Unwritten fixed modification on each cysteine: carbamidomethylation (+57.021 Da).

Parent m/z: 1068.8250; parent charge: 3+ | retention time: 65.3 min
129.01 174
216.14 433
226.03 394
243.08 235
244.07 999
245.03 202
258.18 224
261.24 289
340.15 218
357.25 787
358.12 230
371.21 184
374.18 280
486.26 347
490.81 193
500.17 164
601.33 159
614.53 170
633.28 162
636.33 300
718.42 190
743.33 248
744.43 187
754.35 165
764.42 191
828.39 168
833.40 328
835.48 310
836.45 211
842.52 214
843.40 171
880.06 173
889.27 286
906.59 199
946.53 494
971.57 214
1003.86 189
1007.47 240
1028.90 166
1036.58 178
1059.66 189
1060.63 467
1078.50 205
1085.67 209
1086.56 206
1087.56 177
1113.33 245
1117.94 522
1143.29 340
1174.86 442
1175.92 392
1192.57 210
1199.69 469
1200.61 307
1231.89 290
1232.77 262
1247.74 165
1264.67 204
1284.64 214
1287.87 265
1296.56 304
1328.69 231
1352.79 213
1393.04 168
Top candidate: NELEQELDDLNDRLDEAGGATAAQM[Oxidation]DLNK
ID confidence: 99%
Cleavages seen: 19 of 28
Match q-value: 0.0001
Measured neutral mass: 3203.453 Da
Residues the ladder does not order: N1-E2, Q5-E6, D9-L10, R13-L14, D15-A17, M25-D26, N28-K29
Peak assignments:
| m/z | ion |
|---|---|
| 261.24 | y2 |
| 374.18 | y3 |
| 636.33 | y5 |
| 764.42 | y6 |
| 835.48 | y7 |
| 906.59 | y8 |
| 1007.47 | y9 |
| 1078.50 | y10 |
| 1192.57 | y12 |
| 754.35 | y15 2+ |
| 889.27 | y17 2+ |
| 946.53 | y18 2+ |
| 1003.86 | y19 2+ |
| 1117.94 | y21 2+ |
| 1174.86 | y22 2+ |
| 1231.89 | y23 2+ |
| 244.07 | b2 |
| 357.25 | b3 |
| 486.26 | b4 |
| 743.33 | b6 |
| 1199.69 | b10 |
| 880.06 | y17-H2O 2+ |
| 226.03 | b2-H2O |
| 340.15 | b3-NH3 |
| 216.14 | a2 |
| 971.57 | b8 or b16 2+ |
| 1296.56 | y24 2+ or b11-NH3 |
| 358.12 | b3 M+1 |
| 836.45 | y7 M+1 |
| 1200.61 | b10 M+1 |

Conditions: The origin of the sample is Exaiptasia diaphana. Sample conditions: material: host tissue fraction (symbionts removed). Digestion: trypsin. MS/MS on Orbitrap Fusion Lumos, fragmentation by HCD. Fragment tolerance: 0.5 m/z.